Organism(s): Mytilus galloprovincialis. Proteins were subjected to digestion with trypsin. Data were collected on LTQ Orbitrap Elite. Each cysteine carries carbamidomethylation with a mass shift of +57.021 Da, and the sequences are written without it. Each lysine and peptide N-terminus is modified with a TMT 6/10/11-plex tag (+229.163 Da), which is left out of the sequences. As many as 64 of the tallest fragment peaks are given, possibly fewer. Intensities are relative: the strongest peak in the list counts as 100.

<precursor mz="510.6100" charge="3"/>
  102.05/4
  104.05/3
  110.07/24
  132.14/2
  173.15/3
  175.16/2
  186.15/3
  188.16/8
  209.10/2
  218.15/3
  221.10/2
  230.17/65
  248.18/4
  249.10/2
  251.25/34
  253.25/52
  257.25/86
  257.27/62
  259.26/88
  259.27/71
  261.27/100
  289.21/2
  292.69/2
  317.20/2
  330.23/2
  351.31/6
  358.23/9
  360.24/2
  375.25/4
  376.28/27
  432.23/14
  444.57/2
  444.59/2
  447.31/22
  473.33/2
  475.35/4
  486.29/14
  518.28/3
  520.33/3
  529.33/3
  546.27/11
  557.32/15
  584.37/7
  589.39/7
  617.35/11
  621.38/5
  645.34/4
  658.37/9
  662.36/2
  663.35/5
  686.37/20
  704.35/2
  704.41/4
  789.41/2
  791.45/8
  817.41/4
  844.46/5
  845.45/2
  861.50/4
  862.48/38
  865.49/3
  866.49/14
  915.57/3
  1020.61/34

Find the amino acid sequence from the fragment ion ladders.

The precursor ion at m/z 510.6100 carries charge 3+, so its neutral mass is 1528.808 Da.

From a start of water plus a proton (19.018), the y ions read from the C-terminal end:
y1 376.28: +357.26 = K(+229.16)
y2 447.31: +71.03 = A
y3 584.37: +137.06 = H
y5 844.46: +260.09 = a gap (could be E + M, in either order)
The whole peptide (MH+) lies 685.36 above the last y ion, matching a gap, left open

b series (read from the N-terminus; start 1.007, a proton):
b1 358.23: +357.22 = Q with the terminal +229.16
b2 486.29: +128.06 = Q
b3 557.32: +71.03 = A
b4 686.37: +129.05 = E
b5 817.41: +131.04 = M

The complement of y 584.37 lies 129.04 from b 817.41: E

The peptide comes out as QQAEMEHAK, calculated mass 1528.807 Da.

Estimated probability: 0.99
Peak annotations: 102.05 is immonium E, 104.05 is immonium M, 110.07 is immonium H, 230.17 is whole tag, 292.69 is y3++, 330.23 is a1, 358.23 is b1, 376.28 is y1, 447.31 is y2, 486.29 is b2, 529.33 is a3, 557.32 is b3, 584.37 is y3, 658.37 is a4, 686.37 is b4, 817.41 is b5, 844.46 is y5